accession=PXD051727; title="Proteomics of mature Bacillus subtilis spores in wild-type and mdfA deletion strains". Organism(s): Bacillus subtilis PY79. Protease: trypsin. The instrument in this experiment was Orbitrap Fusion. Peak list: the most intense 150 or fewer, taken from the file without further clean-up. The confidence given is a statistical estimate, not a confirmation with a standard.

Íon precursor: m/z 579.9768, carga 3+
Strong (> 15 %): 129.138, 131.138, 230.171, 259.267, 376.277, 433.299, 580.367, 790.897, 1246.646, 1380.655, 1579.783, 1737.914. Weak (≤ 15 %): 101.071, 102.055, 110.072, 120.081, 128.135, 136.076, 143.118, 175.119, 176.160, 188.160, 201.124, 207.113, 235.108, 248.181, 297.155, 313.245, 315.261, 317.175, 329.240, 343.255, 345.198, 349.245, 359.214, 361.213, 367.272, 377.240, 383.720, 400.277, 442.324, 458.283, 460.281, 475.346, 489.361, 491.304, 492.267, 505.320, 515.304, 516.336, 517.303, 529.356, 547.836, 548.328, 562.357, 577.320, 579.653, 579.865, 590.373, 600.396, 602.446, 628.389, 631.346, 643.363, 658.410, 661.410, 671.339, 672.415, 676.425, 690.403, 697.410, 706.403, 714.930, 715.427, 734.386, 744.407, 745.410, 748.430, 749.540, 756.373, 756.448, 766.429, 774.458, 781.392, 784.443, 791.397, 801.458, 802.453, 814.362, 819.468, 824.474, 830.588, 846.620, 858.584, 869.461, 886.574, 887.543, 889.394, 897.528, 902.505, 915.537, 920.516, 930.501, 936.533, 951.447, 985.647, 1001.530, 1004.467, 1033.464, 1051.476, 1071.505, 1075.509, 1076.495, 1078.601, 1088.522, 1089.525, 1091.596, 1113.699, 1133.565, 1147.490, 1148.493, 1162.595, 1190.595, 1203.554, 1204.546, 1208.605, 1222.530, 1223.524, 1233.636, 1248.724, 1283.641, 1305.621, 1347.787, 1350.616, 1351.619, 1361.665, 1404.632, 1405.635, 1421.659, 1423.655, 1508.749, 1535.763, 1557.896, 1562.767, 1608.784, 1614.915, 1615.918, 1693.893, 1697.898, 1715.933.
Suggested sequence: [TMT6plex]-FDLTYIGEDGK[TMT6plex] and a sodium ion in place of a proton (+21.982 Da), position not fixed by the fragments
Confidence: 0.90
Could also be: n/a
Protein match: Threonine--tRNA ligase 1 (thrS, P18255)
Annotation: 376.28 [y1]; 433.30 [y2]; 548.33 [y3]; 756.37 [y5]; 1133.57 [y8]; 1246.65 [y9]; 377.24 [b1]; 492.27 [b2]; 706.40 [b4]; 869.46 [b5]; 1190.60 [b8]; 1305.62 [b9]; 349.25 [a1]; 1162.60 [a8]; 1737.91 [parent]; 120.08 [F immonium]; 136.08 [Y immonium]; 230.17 [intact tag]; 128.14 [reporter]; 129.14 [reporter]; 131.14 [reporter]